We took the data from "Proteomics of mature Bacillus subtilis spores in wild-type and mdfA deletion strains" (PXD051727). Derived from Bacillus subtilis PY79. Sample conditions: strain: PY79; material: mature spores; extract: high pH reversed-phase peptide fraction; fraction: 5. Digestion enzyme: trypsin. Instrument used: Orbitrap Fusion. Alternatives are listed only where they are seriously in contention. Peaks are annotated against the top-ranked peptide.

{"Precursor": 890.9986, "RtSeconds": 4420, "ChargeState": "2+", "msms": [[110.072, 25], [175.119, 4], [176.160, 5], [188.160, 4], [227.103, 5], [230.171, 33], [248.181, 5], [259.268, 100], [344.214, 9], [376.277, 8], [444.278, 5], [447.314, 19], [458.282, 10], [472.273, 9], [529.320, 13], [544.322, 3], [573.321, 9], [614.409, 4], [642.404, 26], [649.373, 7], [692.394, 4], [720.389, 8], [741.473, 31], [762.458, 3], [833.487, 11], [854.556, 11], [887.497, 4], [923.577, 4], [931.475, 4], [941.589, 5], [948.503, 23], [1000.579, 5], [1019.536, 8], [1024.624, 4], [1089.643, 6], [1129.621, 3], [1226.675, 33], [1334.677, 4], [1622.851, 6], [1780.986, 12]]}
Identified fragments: tag ion 230.171, b6 948.503, y2 447.314, precursor 1780.986, b1 344.214, b2 472.273, b3 573.321, y1 376.277, b4 720.389, b7 1019.536, y4 649.373, a2 444.278, a4 692.394, b6-17 931.475, b10 1334.677, y5 762.458
Best candidate: (+229.16)-NQTFLDAISN(+0.98)AK(+229.16)
Chance of being right: 98%
Runners-up: none close
Mods: a TMT 6/10/11-plex tag on the N-terminus, deamidation on N10 and a TMT 6/10/11-plex tag on K12; Chemical formula: C73[13C]8H131N17[15N]2O25; Monoisotopic mass: 1779.9773 Da; Taxon: Bacillus subtilis; Neutral mass: 1779.983 Da